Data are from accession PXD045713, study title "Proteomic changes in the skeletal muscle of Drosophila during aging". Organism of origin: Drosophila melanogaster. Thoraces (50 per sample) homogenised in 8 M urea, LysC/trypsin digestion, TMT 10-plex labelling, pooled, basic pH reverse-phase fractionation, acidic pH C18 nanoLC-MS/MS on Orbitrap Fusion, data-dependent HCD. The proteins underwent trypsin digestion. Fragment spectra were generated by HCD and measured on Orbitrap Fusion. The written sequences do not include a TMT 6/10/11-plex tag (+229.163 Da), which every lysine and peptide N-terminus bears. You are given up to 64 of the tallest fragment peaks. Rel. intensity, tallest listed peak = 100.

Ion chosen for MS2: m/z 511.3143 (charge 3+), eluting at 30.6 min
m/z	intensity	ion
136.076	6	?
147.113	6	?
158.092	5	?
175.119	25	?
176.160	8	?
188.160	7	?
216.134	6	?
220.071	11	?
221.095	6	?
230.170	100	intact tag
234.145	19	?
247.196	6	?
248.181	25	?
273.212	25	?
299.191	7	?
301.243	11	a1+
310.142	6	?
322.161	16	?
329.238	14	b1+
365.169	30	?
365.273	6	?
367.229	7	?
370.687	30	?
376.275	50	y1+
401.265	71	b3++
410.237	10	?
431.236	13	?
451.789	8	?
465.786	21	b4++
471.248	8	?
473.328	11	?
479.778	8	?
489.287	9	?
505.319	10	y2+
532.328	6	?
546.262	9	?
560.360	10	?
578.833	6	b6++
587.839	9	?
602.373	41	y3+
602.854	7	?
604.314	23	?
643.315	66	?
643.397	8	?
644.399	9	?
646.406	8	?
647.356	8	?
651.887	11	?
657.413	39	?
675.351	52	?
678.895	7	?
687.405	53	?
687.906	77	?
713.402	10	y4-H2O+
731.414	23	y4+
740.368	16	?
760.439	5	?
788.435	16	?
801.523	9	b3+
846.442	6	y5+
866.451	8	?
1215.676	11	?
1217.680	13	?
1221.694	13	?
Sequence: VKDEPEK
Assignment confidence: confident
Modifications: only the fixed ones | Matched intensity: 31% | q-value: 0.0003 | Observed mass: 1530.921 Da